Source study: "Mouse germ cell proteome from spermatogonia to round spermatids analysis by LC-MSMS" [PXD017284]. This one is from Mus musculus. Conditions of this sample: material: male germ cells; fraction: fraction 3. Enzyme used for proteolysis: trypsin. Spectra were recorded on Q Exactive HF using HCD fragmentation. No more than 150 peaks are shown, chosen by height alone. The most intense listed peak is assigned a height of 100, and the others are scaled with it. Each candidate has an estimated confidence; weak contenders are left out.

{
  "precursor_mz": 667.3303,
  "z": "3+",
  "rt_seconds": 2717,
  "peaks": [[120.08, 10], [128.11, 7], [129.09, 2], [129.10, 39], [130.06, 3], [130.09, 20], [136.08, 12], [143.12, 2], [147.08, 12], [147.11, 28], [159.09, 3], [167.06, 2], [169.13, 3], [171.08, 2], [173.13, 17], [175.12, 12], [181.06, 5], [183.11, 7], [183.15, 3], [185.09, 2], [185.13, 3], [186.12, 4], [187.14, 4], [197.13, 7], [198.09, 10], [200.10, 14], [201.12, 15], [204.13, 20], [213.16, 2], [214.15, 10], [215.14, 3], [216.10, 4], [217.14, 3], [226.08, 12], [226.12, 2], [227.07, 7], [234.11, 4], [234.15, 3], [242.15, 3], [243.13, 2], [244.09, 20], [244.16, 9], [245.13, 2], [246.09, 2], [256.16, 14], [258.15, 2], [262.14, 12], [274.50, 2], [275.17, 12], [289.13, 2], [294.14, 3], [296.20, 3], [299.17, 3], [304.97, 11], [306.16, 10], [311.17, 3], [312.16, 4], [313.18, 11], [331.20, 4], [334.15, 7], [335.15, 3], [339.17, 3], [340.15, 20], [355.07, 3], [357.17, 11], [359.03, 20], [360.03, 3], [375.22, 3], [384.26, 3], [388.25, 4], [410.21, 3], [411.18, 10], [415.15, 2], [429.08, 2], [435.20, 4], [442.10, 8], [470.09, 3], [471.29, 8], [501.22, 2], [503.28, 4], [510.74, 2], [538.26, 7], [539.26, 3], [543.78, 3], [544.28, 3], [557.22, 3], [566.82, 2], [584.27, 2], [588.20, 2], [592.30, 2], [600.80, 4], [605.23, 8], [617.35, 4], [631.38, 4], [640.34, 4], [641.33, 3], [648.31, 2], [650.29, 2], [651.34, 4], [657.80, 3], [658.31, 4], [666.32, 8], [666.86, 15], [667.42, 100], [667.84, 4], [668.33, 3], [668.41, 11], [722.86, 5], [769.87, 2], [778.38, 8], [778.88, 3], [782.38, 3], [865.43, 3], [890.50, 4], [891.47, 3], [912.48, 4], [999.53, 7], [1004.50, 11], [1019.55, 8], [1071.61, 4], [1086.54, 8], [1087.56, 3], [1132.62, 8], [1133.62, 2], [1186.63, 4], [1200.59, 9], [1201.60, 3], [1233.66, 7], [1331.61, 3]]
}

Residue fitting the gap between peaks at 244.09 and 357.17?
Taking the difference yields 113.08, in agreement with leucine or isoleucine (L/I), residue mass 113.08.

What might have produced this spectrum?
- QDLAQLMNSSGSHKDLAGK: very high

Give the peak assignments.
147.11 [y1], 204.13 [y2], 275.17 [y3], 388.25 [y4], 503.28 [y5], 631.38 [y6], 912.48 [y9], 999.53 [y10], 1086.54 [y11], 543.78 [y11 2+], 1200.59 [y12], 600.80 [y12 2+], 1331.61 [y13], 722.86 [y14 2+], 244.09 [b2], 357.17 [b3], 129.10 [y1-H2O], 130.09 [y1-NH3], 186.12 [y2-H2O], 258.15 [y3-NH3], 657.80 [y13-NH3 2+], 778.38 [y15-NH3 2+], 226.08 [b2-H2O], 227.07 [b2-NH3], 339.17 [b3-H2O], 340.15 [b3-NH3], 410.21 [b4-H2O], 411.18 [b4-NH3], 538.26 [b5-H2O], 651.34 [b6-H2O], 782.38 [b7-H2O], 216.10 [a2], 242.15 [int(LAG)], 313.18 [int(LAQ)], 778.88 [y15-NH3 2+ 13C]

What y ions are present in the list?
y1, y2, y3, y4, y5, y6, y9, y10, y11, y12, y13 and y14.

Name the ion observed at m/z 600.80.
That's y12 2+ at m/z 600.80, in other words the last 12 residues (NSSGSHKDLAGK), charge 2+.

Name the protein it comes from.
COP9 signalosome complex subunit 4 (Cops4, O88544), residues 7 to 25.

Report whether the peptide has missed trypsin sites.
After K14; 1 in total.